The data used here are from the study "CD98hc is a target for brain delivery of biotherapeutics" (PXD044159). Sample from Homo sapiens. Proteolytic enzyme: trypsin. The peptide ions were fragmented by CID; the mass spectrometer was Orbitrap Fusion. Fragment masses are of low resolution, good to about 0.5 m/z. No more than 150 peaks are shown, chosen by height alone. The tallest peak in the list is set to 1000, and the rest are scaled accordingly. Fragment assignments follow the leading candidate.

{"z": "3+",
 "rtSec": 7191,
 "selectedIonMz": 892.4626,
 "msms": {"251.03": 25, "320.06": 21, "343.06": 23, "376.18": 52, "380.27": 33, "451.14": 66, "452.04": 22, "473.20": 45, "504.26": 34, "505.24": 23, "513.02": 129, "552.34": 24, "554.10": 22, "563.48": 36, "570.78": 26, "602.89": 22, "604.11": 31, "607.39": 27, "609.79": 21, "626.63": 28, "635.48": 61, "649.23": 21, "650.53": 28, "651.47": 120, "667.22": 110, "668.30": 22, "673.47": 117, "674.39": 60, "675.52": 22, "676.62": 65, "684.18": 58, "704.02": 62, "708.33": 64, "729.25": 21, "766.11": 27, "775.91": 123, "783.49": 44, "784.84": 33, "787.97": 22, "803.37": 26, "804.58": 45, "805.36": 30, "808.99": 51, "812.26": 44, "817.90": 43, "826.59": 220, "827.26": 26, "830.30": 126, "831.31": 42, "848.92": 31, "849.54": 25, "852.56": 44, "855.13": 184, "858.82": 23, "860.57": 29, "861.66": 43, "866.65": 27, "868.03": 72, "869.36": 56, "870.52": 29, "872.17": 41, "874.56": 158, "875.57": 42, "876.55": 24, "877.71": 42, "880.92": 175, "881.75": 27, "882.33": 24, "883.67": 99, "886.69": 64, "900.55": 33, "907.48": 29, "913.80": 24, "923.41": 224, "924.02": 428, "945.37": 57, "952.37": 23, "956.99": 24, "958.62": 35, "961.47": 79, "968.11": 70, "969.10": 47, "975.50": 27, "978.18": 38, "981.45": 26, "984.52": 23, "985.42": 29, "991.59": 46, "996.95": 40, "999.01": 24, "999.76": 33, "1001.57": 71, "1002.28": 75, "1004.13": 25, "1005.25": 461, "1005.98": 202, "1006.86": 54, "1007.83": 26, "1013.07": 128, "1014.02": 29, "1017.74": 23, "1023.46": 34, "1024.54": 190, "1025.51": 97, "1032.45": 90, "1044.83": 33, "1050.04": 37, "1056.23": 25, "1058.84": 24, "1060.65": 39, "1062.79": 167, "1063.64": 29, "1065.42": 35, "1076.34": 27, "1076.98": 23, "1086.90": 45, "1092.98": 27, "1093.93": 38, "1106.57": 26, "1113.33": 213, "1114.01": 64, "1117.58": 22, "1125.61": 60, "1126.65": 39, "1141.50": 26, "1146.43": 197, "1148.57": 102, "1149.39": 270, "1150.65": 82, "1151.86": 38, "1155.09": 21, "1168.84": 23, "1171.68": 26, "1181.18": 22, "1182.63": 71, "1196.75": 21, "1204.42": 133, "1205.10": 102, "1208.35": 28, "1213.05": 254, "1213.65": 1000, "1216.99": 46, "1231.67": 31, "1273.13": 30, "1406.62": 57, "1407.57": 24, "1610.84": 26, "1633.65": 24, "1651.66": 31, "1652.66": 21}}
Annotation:
- 376.18: y1 +K(tmt)
- 504.26: y2 +Q
- 651.47: y3 +F
- 1024.54: y6 +PFE
- 513.02: y6^2+
- 1125.61: y7 +T
- 923.41: y13^2+
- 1005.25: y14^2+ +Y
- 1062.79: y15^2+ +D
- 1148.57: y17^2+ +AT
- 1213.05: y18^2+ +E
- 855.13: y19^3+ +H
- 251.03: b2 +LH
- 451.14: b4 +EA
- 667.22: b6 +TD
- 830.30: b7 +Y
- 775.91: b13^2+
- 826.59: b14^2+ +T
- 1013.07: b17^2+ +PFE
- 1150.65: b19^2+ +FQ
- 649.23: b6-H2O
- 812.26: b7-H2O
- 1113.33: y16^2+ or b9
- 452.04: b4 iso1
- 668.30: b6 iso1
- 831.31: b7 iso1
- 1025.51: y6 iso1
- 1126.65: y7 iso1
Proposed sequence: LHEATDYPWRPALTPFEFQK(tmt)
Confidence: 0.99
PTMs: a TMT 6/10/11-plex tag on K20 | Formula: C124[13C]4H184N29[15N]O33 | Monoisotopic mass: 2674.3747 Da | Precursor error: -3.2 ppm | From protein: Laminin subunit gamma-1 (LAMC1, P11047) | Position in protein: 627-646 | Organism: Homo sapiens | Stretches of unproven order: P8-L13, P15-E17